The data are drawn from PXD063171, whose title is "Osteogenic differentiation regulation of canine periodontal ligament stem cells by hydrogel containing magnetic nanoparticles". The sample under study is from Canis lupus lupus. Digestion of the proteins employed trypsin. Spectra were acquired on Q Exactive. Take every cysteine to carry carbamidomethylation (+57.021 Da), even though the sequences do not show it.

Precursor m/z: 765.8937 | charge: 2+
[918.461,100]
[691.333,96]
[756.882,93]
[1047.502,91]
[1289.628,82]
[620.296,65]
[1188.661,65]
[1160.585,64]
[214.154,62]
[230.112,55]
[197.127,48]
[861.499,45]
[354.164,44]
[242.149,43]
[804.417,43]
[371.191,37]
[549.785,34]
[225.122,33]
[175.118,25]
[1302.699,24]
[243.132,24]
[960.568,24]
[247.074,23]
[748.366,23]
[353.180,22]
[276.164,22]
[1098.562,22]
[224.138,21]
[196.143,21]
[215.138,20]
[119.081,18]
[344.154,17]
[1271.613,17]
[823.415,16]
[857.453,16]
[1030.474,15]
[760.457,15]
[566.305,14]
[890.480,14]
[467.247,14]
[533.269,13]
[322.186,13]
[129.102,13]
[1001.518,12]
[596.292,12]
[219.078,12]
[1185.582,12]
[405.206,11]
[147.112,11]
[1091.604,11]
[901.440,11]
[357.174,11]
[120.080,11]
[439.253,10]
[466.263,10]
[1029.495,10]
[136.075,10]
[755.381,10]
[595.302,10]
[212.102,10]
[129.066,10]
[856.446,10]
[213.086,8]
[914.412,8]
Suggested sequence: QLELENLASQETR (99%)
Modifications: none; Mass error: +2.8 ppm; Matched intensity: 64%; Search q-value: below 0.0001; From protein: Tyrosine-protein phosphatase non-receptor type (PTPN1, A0A8C0S9Y1); Position in protein: 157-169; Protein's organism: Canis lupus; Residues the ladder does not order: Q1-L2
Fragment assignments: 175.118 y1, 214.154 a2, 215.138 LE-CO internal, 224.138 b2-H2O, 225.122 b2-NH3, 242.149 b2, 243.132 LE internal, 276.164 y2, 353.180 b3-H2O, 354.164 b3-NH3, 357.174 LEN internal, 371.191 b3, 405.206 y3, 466.263 b4-H2O, 467.247 b4-NH3, 533.269 y4, 595.302 b5-H2O, 596.292 b5-NH3, 620.296 y5, 691.333 y6, 756.882 precursor-H2O^2+, 804.417 y7, 823.415 b7-NH3, 901.440 y8-NH3, 918.461 y8, 1029.495 y9-H2O, 1030.474 y9-NH3, 1047.502 y9, 1160.585 y10, 1271.613 y11-H2O, 1289.628 y11
Another precursor seems to contribute: TQNPMVTGTSVLGVK, 2+, precursor 766.42. Ions: 147.112 y1, 230.112 b2, 344.154 b3, 760.457 y8, 861.499 y9, 960.568 y10, 1091.604 y11, 1188.661 y12, 1302.699 y13